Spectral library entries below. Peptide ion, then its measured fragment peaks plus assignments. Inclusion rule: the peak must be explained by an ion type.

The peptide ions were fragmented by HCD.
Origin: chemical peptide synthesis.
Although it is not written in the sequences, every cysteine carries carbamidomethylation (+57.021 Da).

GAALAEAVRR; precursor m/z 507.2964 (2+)
112.0871[132] = imm(R-NH3)
129.0660[359] = b2
157.1336[171] = int(AL-CO)
158.0925[41] = y1-NH3
175.1190[820] = y1
185.1285[155] = int(AL)
200.1030[1000] = b3
201.0887[37] = int(AE)
256.1655[43] = int(AAL)
272.1220[41] = int(AEA)
285.1922[192] = a4
313.1862[177] = b4
314.1958[62] = y2-NH3
315.6870[43] = y5²⁺
351.2067[141] = y6²⁺
356.2304[73] = a5
384.2238[73] = b5
407.7482[286] = y7²⁺
413.2625[82] = y3-NH3
443.2670[346] = y8²⁺
456.2530[58] = int(EAVR)
478.7852[109] = y9²⁺
484.2989[261] = y4-NH3
498.2927[80] = precursor-H2O²⁺
501.3258[163] = y4
613.3421[364] = y5-NH3
630.3675[166] = y5
683.3881[52] = y6-H2O
684.3791[717] = y6-NH3
701.4053[381] = y6
797.4641[176] = y7-NH3
811.4790[56] = a9
814.4922[91] = y7
839.4754[149] = b9
868.5015[85] = y8-NH3
885.5291[43] = y8
Confidence in the match: 0.99

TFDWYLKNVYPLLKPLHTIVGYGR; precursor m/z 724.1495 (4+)
110.0714[95] = imm(H)
120.0808[287] = imm(F)
136.0757[832] = imm(Y)
159.0912[129] = imm(W)
175.1188[73] = y1
183.1491[282] = int(PL-CO)
187.1439[105] = int(TI-CO)
197.1282[55] = int(TI-H2O)
199.1806[65] = int(LL-CO)
211.1440[477] = int(PL)
215.1386[67] = int(TI)
221.1283[727] = a2
227.1754[68] = int(LL)
242.1860[249] = int(LK)
249.1234[164] = b2
274.1181[68] = int(DW-CO)
302.1123[119] = int(DW)
324.2278[233] = int(PLL)
364.1495[192] = b3
442.7394[61] = y8-H2O²⁺
451.7463[67] = y8²⁺
452.2256[210] = y4
452.3209[120] = int(PLLK)
465.1764[95] = int(DWY)
521.9821[101] = y14³⁺
547.8057[109] = y10-H2O²⁺
551.2950[396] = y5
556.8140[251] = y10²⁺
611.8549[58] = y11-H2O²⁺
620.8619[247] = y11²⁺
664.3777[177] = y6
677.4056[113] = y12²⁺
695.2872[55] = b5-H2O
713.2941[81] = b5
733.9440[67] = y13²⁺
734.4478[67] = y13²⁺ isotope
765.4265[297] = y7
782.4711[841] = y14²⁺
863.9993[141] = y15²⁺
902.4809[143] = y8
970.5559[75] = y17²⁺
1034.6010[54] = y18²⁺
1050.5021[79] = b8-H2O
1068.5089[213] = b8
1094.6056[99] = y10-H2O
1112.6206[1000] = y10
1167.5817[196] = b9
1240.7158[90] = y11
Confidence in the match: 0.99

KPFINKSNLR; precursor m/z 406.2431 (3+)
112.0868[30] = imm(R-NH3)
120.0809[369] = imm(F)
158.0926[65] = y1-NH3
175.1190[371] = y1
200.1393[56] = int(IN-CO)
202.0823[103] = int(SN)
209.1278[57] = b2-NH3
217.1334[1000] = int(PF-CO)
226.1551[66] = b2
228.1343[68] = int(IN)
233.1647[339] = int(FI-CO)
243.1451[88] = int(NK)
245.1283[736] = int(PF)
261.1593[76] = int(FI)
271.1755[81] = y2-NH3
288.2029[136] = y2
309.1913[35] = y5²⁺
315.1645[35] = int(SNL)
355.2125[88] = b3-H2O
357.6977[42] = y6-NH3²⁺
358.2118[81] = int(PFI)
366.2115[127] = y6²⁺
373.2236[57] = b3
385.2191[119] = y3-NH3
402.2459[260] = y3
414.2411[43] = y7-NH3²⁺
422.7525[58] = y7²⁺
471.2670[72] = y4-H2O
472.2535[88] = y4-NH3
487.7769[43] = y8-NH3²⁺
489.2778[830] = y4
496.2877[91] = y8²⁺
536.3018[37] = y9-NH3²⁺
544.8123[29] = y9²⁺
583.3235[48] = b5-NH3
600.3495[79] = b5
617.3730[341] = y5
713.4062[41] = y6-H2O
714.3905[209] = y6-NH3
731.4158[776] = y6
826.4881[29] = y7-H2O
827.4768[97] = y7-NH3
844.5003[414] = y7
974.5453[54] = y8-NH3
991.5685[203] = y8
Confidence in the match: 0.99